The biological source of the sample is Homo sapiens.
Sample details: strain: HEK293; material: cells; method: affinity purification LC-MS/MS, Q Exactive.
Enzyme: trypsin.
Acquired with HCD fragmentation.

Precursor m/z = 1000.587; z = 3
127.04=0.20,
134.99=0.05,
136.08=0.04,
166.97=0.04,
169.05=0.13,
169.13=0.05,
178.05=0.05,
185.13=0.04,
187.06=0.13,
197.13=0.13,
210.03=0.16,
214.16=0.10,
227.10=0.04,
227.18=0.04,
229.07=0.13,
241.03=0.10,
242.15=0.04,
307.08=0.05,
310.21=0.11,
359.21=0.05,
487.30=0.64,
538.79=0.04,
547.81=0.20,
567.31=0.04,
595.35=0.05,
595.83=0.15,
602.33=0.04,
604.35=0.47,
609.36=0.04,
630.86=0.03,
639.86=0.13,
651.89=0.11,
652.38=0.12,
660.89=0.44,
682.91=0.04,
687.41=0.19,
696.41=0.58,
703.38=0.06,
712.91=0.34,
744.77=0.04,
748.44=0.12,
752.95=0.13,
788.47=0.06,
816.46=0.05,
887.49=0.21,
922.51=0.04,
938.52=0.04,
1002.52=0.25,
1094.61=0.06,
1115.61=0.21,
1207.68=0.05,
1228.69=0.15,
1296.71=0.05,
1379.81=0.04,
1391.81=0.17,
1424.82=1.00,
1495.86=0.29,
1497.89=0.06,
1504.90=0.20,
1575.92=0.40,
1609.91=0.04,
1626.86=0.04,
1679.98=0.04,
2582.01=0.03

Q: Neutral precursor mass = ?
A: 2998.739 Da. Working: subtract the proton mass 1.00728 from the m/z, then multiply by 3.

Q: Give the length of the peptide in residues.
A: Residues: 28.

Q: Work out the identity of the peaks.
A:
487.30	y4
602.33	y5
703.38	y6
816.46	y7
887.49	y8
1002.52	y9
1115.61	y10
1228.69	y11
1424.82	y13
712.91	y13++
1495.86	y14
748.44	y14++
1679.98	y16
1379.81	y26++
242.15	b2
1094.61	b10
547.81	b10++
1207.68	b11
604.35	b11++
660.89	b12++
1391.81	b13
696.41	b13++
1504.90	b14
752.95	b14++
1575.92	b15
788.47	b15++
538.79	b10-H2O++
595.35	b11-H2O++
595.83	b11-NH3++
651.89	b12-H2O++
687.41	b13-H2O++
214.16	a2
169.13	internal PV-CO
185.13	internal LA
197.13	internal PV
227.10	internal PE
227.18	internal IL
310.21	internal PVL
609.36	internal PVLLDA
652.38	b12-H2O++ M+1

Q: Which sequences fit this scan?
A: QIGSVIRNPEILAIAPVLLDALTDPSRK
Conf.: secure
Other candidates: none

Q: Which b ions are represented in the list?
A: b2, b10, b11, b12, b13, b14 and b15.